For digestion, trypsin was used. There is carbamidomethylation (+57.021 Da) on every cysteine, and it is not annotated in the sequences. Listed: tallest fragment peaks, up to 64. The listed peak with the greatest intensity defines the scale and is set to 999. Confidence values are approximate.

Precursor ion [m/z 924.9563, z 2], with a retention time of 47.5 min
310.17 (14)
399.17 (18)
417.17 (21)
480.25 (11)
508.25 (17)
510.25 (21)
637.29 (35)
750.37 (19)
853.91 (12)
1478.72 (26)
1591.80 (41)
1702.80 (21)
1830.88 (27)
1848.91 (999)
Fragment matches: 310.17 is y_2, 480.25 is a_5, 508.25 is b_5, 510.25 is y_4, 637.29 is b_6, 750.37 is b_7, 853.91 is y_14++, 1478.72 is y_12, 1591.80 is y_13, 1702.80 is b_15, 1848.91 is precursor
Ranked matches:
#1 AADLHELADQFKAEYK (confidence 99%)
Modified residues: none; Chemical formula: C83H125N21O27; Monoisotopic mass: 1847.9054 Da; Precursor mass error: -4.0 ppm; Share of listed intensity explained: 95%; Bonds covered: 9 of 15; Observed mass: 1847.898 Da